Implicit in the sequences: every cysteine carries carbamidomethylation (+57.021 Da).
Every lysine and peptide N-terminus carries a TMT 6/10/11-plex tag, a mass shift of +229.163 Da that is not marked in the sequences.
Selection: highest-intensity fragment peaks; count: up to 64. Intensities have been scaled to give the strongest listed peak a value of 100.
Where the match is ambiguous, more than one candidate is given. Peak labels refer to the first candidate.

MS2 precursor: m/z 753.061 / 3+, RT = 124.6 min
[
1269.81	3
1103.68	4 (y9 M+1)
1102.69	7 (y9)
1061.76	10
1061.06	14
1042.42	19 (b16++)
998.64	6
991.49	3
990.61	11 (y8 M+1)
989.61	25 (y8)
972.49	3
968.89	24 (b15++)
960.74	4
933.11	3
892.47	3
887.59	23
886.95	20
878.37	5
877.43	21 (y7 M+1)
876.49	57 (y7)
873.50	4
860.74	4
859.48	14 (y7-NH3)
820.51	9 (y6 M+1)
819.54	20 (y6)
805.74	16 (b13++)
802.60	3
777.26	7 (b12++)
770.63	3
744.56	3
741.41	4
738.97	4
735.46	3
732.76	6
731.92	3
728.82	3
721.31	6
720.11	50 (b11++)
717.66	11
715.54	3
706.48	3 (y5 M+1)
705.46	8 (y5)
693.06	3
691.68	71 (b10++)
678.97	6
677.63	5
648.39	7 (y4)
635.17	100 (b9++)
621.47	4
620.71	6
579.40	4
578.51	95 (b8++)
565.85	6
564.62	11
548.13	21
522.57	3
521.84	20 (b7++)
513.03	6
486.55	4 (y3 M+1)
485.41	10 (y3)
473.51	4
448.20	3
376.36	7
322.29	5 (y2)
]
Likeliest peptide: THCVVSELIIGNGYYFR (0.99)
Theoretical neutral mass: 2256.1564 Da
Matched intensity: 72%
Bond coverage: 10 of 16
Source protein: Myosin-binding protein C, cardiac-type (Mybpc3, O70468)
Protein positions: 1118-1134
Neutral mass: 2256.161 Da

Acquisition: The sample material stems from Mus musculus. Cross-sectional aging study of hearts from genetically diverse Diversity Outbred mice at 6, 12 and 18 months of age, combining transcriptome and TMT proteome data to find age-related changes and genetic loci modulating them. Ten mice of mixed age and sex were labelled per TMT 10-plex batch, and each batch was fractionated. Experimental condition: strain: Diversity Outbred; material: heart; mixed in run: 10 mice of ages 6, 12 and 18 months, both sexes. Proteins were digested with trypsin. Recorded with CID fragmentation (instrument: Orbitrap Fusion). Fragments were measured at unit resolution, so match them within 0.5 m/z.